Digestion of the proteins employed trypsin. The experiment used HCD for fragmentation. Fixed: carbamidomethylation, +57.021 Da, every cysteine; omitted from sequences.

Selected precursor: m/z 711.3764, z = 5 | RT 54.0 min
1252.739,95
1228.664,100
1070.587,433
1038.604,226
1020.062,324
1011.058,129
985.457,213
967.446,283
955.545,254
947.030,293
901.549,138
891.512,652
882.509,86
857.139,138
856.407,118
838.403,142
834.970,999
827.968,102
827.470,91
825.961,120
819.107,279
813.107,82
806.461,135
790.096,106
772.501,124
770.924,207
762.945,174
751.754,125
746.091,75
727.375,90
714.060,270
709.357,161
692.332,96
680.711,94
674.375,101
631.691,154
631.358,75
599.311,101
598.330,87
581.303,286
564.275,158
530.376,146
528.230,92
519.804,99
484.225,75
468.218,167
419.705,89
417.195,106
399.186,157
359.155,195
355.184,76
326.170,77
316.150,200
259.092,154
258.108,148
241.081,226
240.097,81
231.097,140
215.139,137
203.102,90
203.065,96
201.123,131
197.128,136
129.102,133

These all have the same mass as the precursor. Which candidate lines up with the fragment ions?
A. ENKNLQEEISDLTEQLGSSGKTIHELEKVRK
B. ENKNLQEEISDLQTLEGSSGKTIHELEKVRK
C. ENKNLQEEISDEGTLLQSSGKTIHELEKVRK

Selected: A, ENKNLQEEISDLTEQLGSSGKTIHELEKVRK.

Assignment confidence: very high, 99%
Fragment assignments: 129.102 is y1-H2O, 197.128 is internal LT-H2O, 201.123 is internal IS, 203.065 is internal SD, 203.102 is internal TE-CO, 215.139 is internal LT, 231.097 is internal TE, 240.097 is internal QE-H2O, 241.081 is internal EE-H2O, 258.108 is internal QE, 259.092 is internal EE, 316.150 is internal ISD, 355.184 is b6-H2O^2+, 359.155 is internal TEQ, 417.195 is internal SDLT, 419.705 is b7-H2O^2+, 468.218 is b4-H2O, 484.225 is b8-H2O^2+, 519.804 is y8^2+, 530.376 is y4, 581.303 is b5-H2O, 599.311 is b5, 709.357 is b6-H2O, 714.060 is y19^3+, 727.375 is b6, 751.754 is y20^3+, 762.945 is y13^2+, 772.501 is y6, 790.096 is y21^3+, 806.461 is y14^2+, 819.107 is y22^3+, 825.961 is y15-H2O^2+, 834.970 is y15^2+, 838.403 is b7-H2O, 856.407 is b7, 882.509 is y16-H2O^2+, 891.512 is y16^2+, 901.549 is y7, 947.030 is y17-NH3^2+, 955.545 is y17^2+, 967.446 is b8-H2O, 985.457 is b8, 1011.058 is y18-H2O^2+, 1020.062 is y18^2+, 1038.604 is y8, 1070.587 is y19^2+, 1252.739 is y10